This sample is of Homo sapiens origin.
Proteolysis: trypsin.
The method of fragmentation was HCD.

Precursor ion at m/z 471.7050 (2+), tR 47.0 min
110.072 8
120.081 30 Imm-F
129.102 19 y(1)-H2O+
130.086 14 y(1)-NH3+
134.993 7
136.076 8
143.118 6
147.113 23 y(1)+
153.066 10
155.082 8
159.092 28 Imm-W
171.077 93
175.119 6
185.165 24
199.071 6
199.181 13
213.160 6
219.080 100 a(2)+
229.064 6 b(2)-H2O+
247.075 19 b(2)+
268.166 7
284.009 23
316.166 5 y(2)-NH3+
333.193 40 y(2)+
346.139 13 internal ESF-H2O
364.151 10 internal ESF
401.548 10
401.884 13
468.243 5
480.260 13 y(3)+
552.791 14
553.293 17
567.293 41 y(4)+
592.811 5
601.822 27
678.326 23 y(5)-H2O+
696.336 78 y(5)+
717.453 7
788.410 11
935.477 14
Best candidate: DMESFWK [0.99]
Calculated mass: 941.3953 Da; Explained intensity: 57%; Backbone bonds with an ion: 5 of 6; Observed mass: 941.395 Da; Order taken from the database: D1-M2